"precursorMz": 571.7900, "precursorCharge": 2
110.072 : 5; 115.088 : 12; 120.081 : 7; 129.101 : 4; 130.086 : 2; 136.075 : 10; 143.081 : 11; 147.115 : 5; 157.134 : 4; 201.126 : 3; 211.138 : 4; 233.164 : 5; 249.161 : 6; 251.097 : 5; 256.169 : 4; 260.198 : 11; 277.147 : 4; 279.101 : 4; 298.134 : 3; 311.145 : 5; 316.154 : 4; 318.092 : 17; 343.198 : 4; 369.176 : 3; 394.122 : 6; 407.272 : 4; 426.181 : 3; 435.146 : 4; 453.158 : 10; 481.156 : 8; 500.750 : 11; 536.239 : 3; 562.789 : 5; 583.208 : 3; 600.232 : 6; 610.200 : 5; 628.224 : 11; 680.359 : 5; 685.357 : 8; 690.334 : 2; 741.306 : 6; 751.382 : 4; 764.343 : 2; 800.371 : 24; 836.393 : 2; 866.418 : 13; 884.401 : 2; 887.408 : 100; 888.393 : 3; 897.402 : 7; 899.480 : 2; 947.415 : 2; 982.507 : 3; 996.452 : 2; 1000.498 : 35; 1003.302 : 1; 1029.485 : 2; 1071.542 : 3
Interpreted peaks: a2 115.09; imm F 120.08; y1-H2O 129.10; y1-NH3 130.09; imm Y 136.08; b2 143.08; y1 147.12; b3 256.17; y2 260.20; internal SDD 318.09; b4 343.20; internal DDY 394.12; y3 407.27; internal SDDY 481.16; y8²⁺ 500.75; p-H2O²⁺ 562.79; y5 685.36; y6 800.37; y7 887.41; y8-H2O 982.51; b9 996.45; y8 1000.50; y9 1071.54
Best hit: AALSDDYFIK
Confidence: very high
Modified residues: none | Error: -0.1 ppm | Residues whose order the peaks leave open: D6-Y7

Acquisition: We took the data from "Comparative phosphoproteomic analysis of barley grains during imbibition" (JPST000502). Sample details: organism: Hordeum vulgare; strain: Golden Promise; material: embryo; extract: phosphopeptide enrichment (HAMMOC, titania). Peptides were generated by digestion with trypsin. The experiment used TripleTOF 5600 as its mass spectrometer.